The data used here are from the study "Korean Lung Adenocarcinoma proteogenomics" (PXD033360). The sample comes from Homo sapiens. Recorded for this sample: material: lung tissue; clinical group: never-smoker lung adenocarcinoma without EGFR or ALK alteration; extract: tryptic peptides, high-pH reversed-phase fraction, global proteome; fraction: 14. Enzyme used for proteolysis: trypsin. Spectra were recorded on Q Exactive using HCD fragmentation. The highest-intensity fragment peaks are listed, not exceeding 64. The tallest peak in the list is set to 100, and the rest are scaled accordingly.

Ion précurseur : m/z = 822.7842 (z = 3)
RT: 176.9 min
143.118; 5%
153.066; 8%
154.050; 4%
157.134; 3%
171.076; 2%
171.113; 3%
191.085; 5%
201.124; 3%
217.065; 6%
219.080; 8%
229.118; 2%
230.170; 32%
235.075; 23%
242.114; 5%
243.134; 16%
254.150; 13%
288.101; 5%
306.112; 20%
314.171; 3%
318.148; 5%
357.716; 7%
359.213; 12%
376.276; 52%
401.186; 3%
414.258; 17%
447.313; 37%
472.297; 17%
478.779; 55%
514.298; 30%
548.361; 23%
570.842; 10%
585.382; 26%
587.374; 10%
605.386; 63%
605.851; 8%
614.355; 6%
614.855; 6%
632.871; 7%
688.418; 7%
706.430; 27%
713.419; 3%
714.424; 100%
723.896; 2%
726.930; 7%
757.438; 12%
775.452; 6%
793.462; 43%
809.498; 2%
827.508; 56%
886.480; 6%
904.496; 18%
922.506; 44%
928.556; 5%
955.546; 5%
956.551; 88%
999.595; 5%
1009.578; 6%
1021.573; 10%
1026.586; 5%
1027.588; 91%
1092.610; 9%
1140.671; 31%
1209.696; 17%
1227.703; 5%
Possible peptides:
* (+229.16)-ELLELEALSM(+15.99)AVESTGTAK(+229.16): near certain
Calculated monoisotopic mass: 2465.3341 Da | Share of listed intensity explained: 81% | From protein: Major vault protein (MVP, Q14764) | Residues the ladder does not order: none
Assignments:
m/z 143.118: int(AV-CO)
m/z 171.113: int(AV)
m/z 191.085: int(M(+15.99)A-CO)
m/z 201.124: int(LS)
m/z 217.065: int(SM(+15.99)-H2O)
m/z 219.080: int(M(+15.99)A)
m/z 229.118: int(VE)
m/z 230.170: tag ion
m/z 235.075: int(SM(+15.99))
m/z 243.134: int(LE)
m/z 288.101: int(SM(+15.99)A-H2O)
m/z 306.112: int(SM(+15.99)A)
m/z 314.171: int(LEA)
m/z 318.148: int(M(+15.99)AV)
m/z 359.213: b1
m/z 376.276: y1
m/z 447.313: y2
m/z 472.297: b2
m/z 548.361: y3
m/z 585.382: b3
m/z 587.374: y4-H2O
m/z 605.386: y4
m/z 688.418: y5-H2O
m/z 706.430: y5
m/z 714.424: b4
m/z 775.452: y6-H2O
m/z 793.462: y6
m/z 809.498: b5-H2O
m/z 827.508: b5
m/z 904.496: y7-H2O
m/z 922.506: y7
m/z 928.556: a6
m/z 956.551: b6
m/z 999.595: a7
m/z 1009.578: b7-H2O
m/z 1021.573: y8
m/z 1027.588: b7
m/z 1092.610: y9
m/z 1140.671: b8
m/z 1209.696: b9-H2O
m/z 1227.703: b9